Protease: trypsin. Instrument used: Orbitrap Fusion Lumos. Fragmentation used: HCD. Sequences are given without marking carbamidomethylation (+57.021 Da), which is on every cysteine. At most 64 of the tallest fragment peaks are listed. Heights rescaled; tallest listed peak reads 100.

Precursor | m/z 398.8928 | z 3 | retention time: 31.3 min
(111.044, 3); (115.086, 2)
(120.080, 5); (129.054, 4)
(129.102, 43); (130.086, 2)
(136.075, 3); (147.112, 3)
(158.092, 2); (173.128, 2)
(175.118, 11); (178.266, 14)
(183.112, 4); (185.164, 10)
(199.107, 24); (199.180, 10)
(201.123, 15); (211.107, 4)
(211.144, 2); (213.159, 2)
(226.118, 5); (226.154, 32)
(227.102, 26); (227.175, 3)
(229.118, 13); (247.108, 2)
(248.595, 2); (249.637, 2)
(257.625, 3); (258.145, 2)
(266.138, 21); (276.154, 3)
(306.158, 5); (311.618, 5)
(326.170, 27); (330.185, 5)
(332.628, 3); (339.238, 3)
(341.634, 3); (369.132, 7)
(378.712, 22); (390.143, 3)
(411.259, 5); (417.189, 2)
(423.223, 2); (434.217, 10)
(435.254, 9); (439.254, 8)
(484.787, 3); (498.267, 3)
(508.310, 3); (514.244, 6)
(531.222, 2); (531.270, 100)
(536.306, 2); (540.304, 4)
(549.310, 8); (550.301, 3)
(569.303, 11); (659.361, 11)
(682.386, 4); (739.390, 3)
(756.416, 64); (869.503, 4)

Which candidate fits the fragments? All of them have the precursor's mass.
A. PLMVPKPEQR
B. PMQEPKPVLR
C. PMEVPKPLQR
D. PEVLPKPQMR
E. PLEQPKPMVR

Answer: D, PEVLPKPQMR. Match counts for b and y ions: 3 for A, 2 for B, 2 for C, 17 for D and 3 for E.

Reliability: confident, 99%
Fragment assignments: 175.118 is y1, 306.158 is y2, 434.217 is y3, 531.270 is y4, 266.138 is y4 2+, 659.361 is y5, 330.185 is y5 2+, 756.416 is y6, 378.712 is y6 2+, 869.503 is y7, 435.254 is y7 2+, 484.787 is y8 2+, 549.310 is y9 2+, 227.102 is b2, 326.170 is b3, 439.254 is b4, 536.306 is b5, 158.092 is y1-NH3, 417.189 is y3-NH3, 514.244 is y4-NH3, 257.625 is y4-NH3 2+, 739.390 is y6-NH3, 540.304 is y9-H2O 2+, 199.107 is a2, 411.259 is a4, 508.310 is a5, 185.164 is internal VL-CO, 201.123 is internal EV-CO, 211.107 is internal EV-H2O, 211.144 is internal LP, 213.159 is internal VL, 226.118 is internal PQ, 226.154 is internal PK, 229.118 is internal EV, 339.238 is internal LPK